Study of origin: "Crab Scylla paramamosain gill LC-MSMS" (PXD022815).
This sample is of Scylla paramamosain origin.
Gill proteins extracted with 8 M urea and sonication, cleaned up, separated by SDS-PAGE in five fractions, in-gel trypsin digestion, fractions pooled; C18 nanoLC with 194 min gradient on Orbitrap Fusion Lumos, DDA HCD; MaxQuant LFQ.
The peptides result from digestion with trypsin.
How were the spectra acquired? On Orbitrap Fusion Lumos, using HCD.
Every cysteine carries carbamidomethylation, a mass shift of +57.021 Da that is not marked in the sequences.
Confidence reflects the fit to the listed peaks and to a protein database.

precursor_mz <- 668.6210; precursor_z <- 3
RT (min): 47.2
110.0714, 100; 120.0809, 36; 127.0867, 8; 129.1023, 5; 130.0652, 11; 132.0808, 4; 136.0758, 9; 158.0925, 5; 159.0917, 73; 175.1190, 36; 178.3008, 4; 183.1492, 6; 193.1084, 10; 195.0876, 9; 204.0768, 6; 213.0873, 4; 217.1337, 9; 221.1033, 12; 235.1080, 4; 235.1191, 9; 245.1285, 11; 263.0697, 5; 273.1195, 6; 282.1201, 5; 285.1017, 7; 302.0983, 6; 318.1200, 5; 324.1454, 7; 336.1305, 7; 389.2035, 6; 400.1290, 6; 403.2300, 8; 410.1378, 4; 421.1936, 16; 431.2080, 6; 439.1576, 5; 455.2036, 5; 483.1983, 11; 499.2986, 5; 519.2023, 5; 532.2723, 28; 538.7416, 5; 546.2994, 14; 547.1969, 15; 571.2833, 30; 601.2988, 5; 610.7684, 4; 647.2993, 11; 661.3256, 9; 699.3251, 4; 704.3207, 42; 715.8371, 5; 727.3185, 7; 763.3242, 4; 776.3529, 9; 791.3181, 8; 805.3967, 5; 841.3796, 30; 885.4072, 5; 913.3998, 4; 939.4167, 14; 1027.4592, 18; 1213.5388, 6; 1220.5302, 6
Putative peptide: HM[Oxidation]DFPFWWHGDEIDR (prob. 99%)
Explained intensity: 72% | Backbone bonds with an ion: 11 of 14 | Residues whose order the peaks leave open: H1-M2, P5-F6, I13-D14
Peak labels: 175.1190 y1; 403.2300 y3; 532.2723 y4; 647.2993 y5; 704.3207 y6; 841.3796 y7; 421.1936 y7 2+; 1027.4592 y8; 1213.5388 y9; 285.1017 b2; 400.1290 b3; 547.1969 b4; 791.3181 b6; 158.0925 y1-NH3; 273.1195 y2-NH3; 221.1033 b2-CH4SO; 336.1305 b3-CH4SO; 483.1983 b4-CH4SO; 727.3185 b6-CH4SO; 913.3998 b7-CH4SO; 519.2023 a4; 763.3242 a6; 195.0876 int. HG; 217.1337 int. FP-CO; 245.1285 int. FP; 263.0697 int. M[Oxidation]D; 302.0983 int. GDE; 324.1454 int. WH; 410.1378 int. M[Oxidation]DF; 431.2080 int. PFW; 439.1576 int. HGDE; 110.0714 H immonium; 120.0809 F immonium; 159.0917 W immonium